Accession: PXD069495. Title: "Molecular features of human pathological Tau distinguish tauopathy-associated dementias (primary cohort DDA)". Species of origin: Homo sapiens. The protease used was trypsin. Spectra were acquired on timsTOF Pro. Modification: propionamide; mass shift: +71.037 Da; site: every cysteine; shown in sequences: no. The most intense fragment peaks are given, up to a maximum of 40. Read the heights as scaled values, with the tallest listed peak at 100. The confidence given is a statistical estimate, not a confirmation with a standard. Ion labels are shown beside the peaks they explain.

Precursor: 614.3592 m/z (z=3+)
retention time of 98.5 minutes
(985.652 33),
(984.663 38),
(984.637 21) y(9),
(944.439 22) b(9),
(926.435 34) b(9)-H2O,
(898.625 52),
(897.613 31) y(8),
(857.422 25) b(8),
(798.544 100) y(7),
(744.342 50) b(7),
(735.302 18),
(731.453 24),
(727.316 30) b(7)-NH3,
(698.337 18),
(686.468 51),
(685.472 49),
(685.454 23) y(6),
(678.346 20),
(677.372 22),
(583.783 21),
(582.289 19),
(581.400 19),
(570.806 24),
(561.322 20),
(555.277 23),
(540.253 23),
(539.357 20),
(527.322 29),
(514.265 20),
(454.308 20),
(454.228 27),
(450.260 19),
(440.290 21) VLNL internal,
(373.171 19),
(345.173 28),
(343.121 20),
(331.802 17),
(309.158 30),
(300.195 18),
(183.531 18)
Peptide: GCIVDANLSVLNLVIVK
Confidence: 0.90
Lower-ranked matches: none
PTMs: only the fixed ones
Elemental formula: C82H145N21O24S
Monoisotopic mass: 1840.0492 Da
Error: +3.6 ppm
Cleavages seen: 5 of 16
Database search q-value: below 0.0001
Organism: Homo sapiens
Residues whose order the peaks leave open: G1-N7, N12-K17